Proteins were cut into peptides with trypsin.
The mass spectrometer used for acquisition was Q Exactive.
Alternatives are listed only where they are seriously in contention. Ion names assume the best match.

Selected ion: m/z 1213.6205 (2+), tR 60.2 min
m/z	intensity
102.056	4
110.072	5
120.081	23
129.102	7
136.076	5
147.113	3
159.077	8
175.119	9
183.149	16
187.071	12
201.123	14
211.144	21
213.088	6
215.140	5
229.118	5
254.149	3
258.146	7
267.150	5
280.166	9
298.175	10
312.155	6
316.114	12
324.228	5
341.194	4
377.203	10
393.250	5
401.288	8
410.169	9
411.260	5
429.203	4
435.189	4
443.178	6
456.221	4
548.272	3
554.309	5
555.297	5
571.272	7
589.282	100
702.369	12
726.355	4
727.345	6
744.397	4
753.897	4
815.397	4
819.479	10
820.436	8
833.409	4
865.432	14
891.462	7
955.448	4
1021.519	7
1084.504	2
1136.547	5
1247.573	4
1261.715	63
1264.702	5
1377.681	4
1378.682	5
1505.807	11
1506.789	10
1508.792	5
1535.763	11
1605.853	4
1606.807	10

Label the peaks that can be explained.
589.282 y5 | 120.081 immonium F | 211.144 PL internal | 183.149 PL-CO internal | 865.432 y7 | 201.123 LS internal | 702.369 y6 | 1535.763 y14 | 298.175 PLS internal | 1606.807 y15 | 377.203 y3 | 410.169 b3 | 280.166 PLS-H2O internal | 820.436 b7 | 159.077 GT internal | 129.102 y1-H2O | 571.272 y5-H2O | 1021.519 y9 | 891.462 b8 | 258.146 y2-H2O | 443.178 PDTE internal | 213.088 DP internal | 1136.547 y10 | 267.150 a2 | 411.260 PLSL internal | 136.076 immonium Y | 215.140 TL internal | 1378.682 y12 M+1 | 102.056 immonium E | 1377.681 y12 | 1247.573 y11-NH3 | 435.189 DGVY internal | 147.113 y1

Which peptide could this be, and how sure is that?
FFDPLSLAGTLQDGVYIPDTEK (probable, 90%)